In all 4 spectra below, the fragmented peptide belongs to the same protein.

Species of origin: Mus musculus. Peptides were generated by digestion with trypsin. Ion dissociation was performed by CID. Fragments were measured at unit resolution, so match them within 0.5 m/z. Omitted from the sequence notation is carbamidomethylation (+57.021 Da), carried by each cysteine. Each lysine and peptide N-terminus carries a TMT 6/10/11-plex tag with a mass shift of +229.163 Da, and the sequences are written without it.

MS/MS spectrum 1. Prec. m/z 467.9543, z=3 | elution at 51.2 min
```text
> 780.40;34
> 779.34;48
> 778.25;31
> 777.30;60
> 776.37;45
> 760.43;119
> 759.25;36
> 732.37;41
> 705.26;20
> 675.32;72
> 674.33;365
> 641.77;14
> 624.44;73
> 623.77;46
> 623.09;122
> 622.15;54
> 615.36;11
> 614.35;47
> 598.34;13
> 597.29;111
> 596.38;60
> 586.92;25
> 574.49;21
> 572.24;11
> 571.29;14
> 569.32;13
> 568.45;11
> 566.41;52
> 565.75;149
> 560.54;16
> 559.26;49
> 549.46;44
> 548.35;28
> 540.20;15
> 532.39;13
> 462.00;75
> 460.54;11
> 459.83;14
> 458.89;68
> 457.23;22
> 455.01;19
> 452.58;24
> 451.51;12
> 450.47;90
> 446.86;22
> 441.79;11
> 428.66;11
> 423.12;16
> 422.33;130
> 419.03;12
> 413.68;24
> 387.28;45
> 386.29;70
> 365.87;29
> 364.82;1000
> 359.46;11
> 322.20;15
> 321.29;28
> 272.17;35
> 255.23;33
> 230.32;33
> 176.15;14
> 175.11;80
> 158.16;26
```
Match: SLEDVKPR [0.85]; or none of these [0.15]
Peak assignments:
```text
> 780.40;34 unknown
> 779.34;48 unknown
> 778.25;31 unknown
> 777.30;60 unknown
> 776.37;45 unknown
> 760.43;119 unknown
> 759.25;36 unknown
> 732.37;41 unknown
> 705.26;20 unknown
> 675.32;72 b4 iso1
> 674.33;365 b4
> 641.77;14 unknown
> 624.44;73 unknown
> 623.77;46 unknown
> 623.09;122 unknown
> 622.15;54 unknown
> 615.36;11 unknown
> 614.35;47 b7^2
> 598.34;13 unknown
> 597.29;111 unknown
> 596.38;60 unknown
> 586.92;25 unknown
> 574.49;21 unknown
> 572.24;11 unknown
> 571.29;14 unknown
> 569.32;13 unknown
> 568.45;11 unknown
> 566.41;52 unknown
> 565.75;149 b6^2
> 560.54;16 unknown
> 559.26;49 b3
> 549.46;44 unknown
> 548.35;28 unknown
> 540.20;15 unknown
> 532.39;13 unknown
> 462.00;75 unknown
> 460.54;11 unknown
> 459.83;14 unknown
> 458.89;68 unknown
> 457.23;22 unknown
> 455.01;19 unknown
> 452.58;24 unknown
> 451.51;12 unknown
> 450.47;90 unknown
> 446.86;22 unknown
> 441.79;11 unknown
> 428.66;11 unknown
> 423.12;16 unknown
> 422.33;130 y5^2
> 419.03;12 unknown
> 413.68;24 unknown
> 387.28;45 unknown
> 386.29;70 unknown
> 365.87;29 unknown
> 364.82;1000 y4^2
> 359.46;11 unknown
> 322.20;15 unknown
> 321.29;28 unknown
> 272.17;35 y2
> 255.23;33 unknown
> 230.32;33 unknown
> 176.15;14 unknown
> 175.11;80 y1
> 158.16;26 unknown
```

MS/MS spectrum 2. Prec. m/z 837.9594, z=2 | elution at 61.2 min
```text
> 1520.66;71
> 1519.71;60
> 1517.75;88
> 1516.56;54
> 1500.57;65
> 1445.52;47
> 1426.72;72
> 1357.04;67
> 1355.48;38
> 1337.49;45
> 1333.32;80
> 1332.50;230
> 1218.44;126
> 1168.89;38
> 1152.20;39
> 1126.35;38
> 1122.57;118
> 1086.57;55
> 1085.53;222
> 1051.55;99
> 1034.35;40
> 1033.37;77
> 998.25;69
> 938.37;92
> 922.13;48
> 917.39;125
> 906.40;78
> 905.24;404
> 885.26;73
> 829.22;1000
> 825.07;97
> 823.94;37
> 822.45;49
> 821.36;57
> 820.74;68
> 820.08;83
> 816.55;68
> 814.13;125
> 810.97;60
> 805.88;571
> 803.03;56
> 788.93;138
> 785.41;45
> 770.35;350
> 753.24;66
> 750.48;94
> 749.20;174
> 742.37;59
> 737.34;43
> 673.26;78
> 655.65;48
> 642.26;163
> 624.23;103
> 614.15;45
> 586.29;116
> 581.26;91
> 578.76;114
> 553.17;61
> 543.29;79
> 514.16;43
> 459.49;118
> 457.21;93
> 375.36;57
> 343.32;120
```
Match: LNGQQPALASQYR [0.99]
Peak assignments:
```text
> 1520.66;71 unknown
> 1519.71;60 unknown
> 1517.75;88 unknown
> 1516.56;54 unknown
> 1500.57;65 b12
> 1445.52;47 unknown
> 1426.72;72 unknown
> 1357.04;67 unknown
> 1355.48;38 unknown
> 1337.49;45 unknown
> 1333.32;80 y12 iso1
> 1332.50;230 y12
> 1218.44;126 y11
> 1168.89;38 unknown
> 1152.20;39 unknown
> 1126.35;38 unknown
> 1122.57;118 b9
> 1086.57;55 unknown
> 1085.53;222 unknown
> 1051.55;99 b8
> 1034.35;40 unknown
> 1033.37;77 unknown
> 998.25;69 unknown
> 938.37;92 b7
> 922.13;48 unknown
> 917.39;125 unknown
> 906.40;78 y8 iso1
> 905.24;404 y8
> 885.26;73 unknown
> 829.22;1000 parent-H2O^2
> 825.07;97 unknown
> 823.94;37 unknown
> 822.45;49 unknown
> 821.36;57 unknown
> 820.74;68 unknown
> 820.08;83 unknown
> 816.55;68 unknown
> 814.13;125 unknown
> 810.97;60 unknown
> 805.88;571 unknown
> 803.03;56 unknown
> 788.93;138 unknown
> 785.41;45 unknown
> 770.35;350 b5
> 753.24;66 b5-NH3
> 750.48;94 unknown
> 749.20;174 unknown
> 742.37;59 a5
> 737.34;43 y6
> 673.26;78 unknown
> 655.65;48 unknown
> 642.26;163 b4
> 624.23;103 y5
> 614.15;45 unknown
> 586.29;116 unknown
> 581.26;91 y10^2
> 578.76;114 unknown
> 553.17;61 y4
> 543.29;79 unknown
> 514.16;43 b3
> 459.49;118 unknown
> 457.21;93 b2
> 375.36;57 unknown
> 343.32;120 b1
```

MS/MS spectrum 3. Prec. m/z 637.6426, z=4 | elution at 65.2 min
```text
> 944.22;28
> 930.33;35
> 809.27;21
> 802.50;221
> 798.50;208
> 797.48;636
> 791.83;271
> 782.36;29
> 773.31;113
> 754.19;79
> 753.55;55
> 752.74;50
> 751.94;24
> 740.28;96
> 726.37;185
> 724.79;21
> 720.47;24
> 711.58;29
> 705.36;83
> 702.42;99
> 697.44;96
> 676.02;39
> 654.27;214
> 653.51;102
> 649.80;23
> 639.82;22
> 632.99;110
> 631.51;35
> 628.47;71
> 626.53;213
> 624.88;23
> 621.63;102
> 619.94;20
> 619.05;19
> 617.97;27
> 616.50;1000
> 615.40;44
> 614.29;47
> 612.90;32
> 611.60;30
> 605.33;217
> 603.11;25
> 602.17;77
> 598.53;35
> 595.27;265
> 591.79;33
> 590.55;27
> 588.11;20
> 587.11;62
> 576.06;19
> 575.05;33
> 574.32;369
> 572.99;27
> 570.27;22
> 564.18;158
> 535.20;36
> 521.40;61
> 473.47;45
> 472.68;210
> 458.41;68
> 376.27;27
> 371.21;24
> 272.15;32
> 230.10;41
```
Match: VEEKPPPAPTITTKPVR [0.99]
Peak assignments:
```text
> 944.22;28 unknown
> 930.33;35 unknown
> 809.27;21 unknown
> 802.50;221 y13^2
> 798.50;208 unknown
> 797.48;636 unknown
> 791.83;271 b16^3
> 782.36;29 unknown
> 773.31;113 unknown
> 754.19;79 y12^2
> 753.55;55 unknown
> 752.74;50 unknown
> 751.94;24 unknown
> 740.28;96 unknown
> 726.37;185 unknown
> 724.79;21 unknown
> 720.47;24 unknown
> 711.58;29 unknown
> 705.36;83 y11^2
> 702.42;99 b9^2
> 697.44;96 unknown
> 676.02;39 unknown
> 654.27;214 b8^2
> 653.51;102 unknown
> 649.80;23 unknown
> 639.82;22 unknown
> 632.99;110 unknown
> 631.51;35 unknown
> 628.47;71 unknown
> 626.53;213 unknown
> 624.88;23 unknown
> 621.63;102 y9^2
> 619.94;20 unknown
> 619.05;19 unknown
> 617.97;27 unknown
> 616.50;1000 unknown
> 615.40;44 unknown
> 614.29;47 unknown
> 612.90;32 unknown
> 611.60;30 unknown
> 605.33;217 unknown
> 603.11;25 unknown
> 602.17;77 unknown
> 598.53;35 unknown
> 595.27;265 unknown
> 591.79;33 unknown
> 590.55;27 unknown
> 588.11;20 unknown
> 587.11;62 unknown
> 576.06;19 unknown
> 575.05;33 unknown
> 574.32;369 unknown
> 572.99;27 y8^2
> 570.27;22 unknown
> 564.18;158 unknown
> 535.20;36 unknown
> 521.40;61 unknown
> 473.47;45 unknown
> 472.68;210 b4^2
> 458.41;68 b2
> 376.27;27 unknown
> 371.21;24 y3
> 272.15;32 unknown
> 230.10;41 unknown
```

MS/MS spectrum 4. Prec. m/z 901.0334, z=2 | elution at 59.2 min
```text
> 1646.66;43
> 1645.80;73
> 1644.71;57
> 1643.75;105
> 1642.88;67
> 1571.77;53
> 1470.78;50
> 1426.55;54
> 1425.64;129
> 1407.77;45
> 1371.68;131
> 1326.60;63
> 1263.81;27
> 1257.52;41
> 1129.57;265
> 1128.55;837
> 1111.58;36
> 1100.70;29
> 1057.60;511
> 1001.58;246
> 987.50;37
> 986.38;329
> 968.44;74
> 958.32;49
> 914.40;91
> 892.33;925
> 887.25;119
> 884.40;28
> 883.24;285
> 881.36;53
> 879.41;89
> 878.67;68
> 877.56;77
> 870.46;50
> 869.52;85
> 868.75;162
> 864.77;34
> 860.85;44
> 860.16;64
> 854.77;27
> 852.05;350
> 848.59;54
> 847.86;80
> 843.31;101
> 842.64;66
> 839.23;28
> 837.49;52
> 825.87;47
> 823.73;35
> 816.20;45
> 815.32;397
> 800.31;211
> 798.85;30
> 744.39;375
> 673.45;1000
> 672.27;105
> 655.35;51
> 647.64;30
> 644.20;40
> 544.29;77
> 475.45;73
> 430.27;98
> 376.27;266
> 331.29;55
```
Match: TVNQQSVAAPTVK [0.99]
Peak assignments:
```text
> 1646.66;43 unknown
> 1645.80;73 unknown
> 1644.71;57 unknown
> 1643.75;105 unknown
> 1642.88;67 unknown
> 1571.77;53 unknown
> 1470.78;50 y12
> 1426.55;54 b12 iso1
> 1425.64;129 b12
> 1407.77;45 b12-H2O
> 1371.68;131 y11
> 1326.60;63 b11
> 1263.81;27 unknown
> 1257.52;41 y10
> 1129.57;265 unknown
> 1128.55;837 b9
> 1111.58;36 unknown
> 1100.70;29 unknown
> 1057.60;511 b8
> 1001.58;246 y8
> 987.50;37 b7 iso1
> 986.38;329 b7
> 968.44;74 b7-H2O
> 958.32;49 unknown
> 914.40;91 y7
> 892.33;925 parent-H2O^2
> 887.25;119 b6
> 884.40;28 unknown
> 883.24;285 unknown
> 881.36;53 unknown
> 879.41;89 unknown
> 878.67;68 unknown
> 877.56;77 unknown
> 870.46;50 unknown
> 869.52;85 unknown
> 868.75;162 unknown
> 864.77;34 unknown
> 860.85;44 unknown
> 860.16;64 unknown
> 854.77;27 unknown
> 852.05;350 unknown
> 848.59;54 unknown
> 847.86;80 unknown
> 843.31;101 unknown
> 842.64;66 unknown
> 839.23;28 unknown
> 837.49;52 unknown
> 825.87;47 unknown
> 823.73;35 unknown
> 816.20;45 y6 iso1
> 815.32;397 y6
> 800.31;211 b5
> 798.85;30 unknown
> 744.39;375 y5
> 673.45;1000 y4
> 672.27;105 b4
> 655.35;51 unknown
> 647.64;30 unknown
> 644.20;40 a4
> 544.29;77 b3
> 475.45;73 y2
> 430.27;98 b2
> 376.27;266 y1
> 331.29;55 b1
```

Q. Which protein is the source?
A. Protein PRRC2C (Prrc2c, Q3TLH4).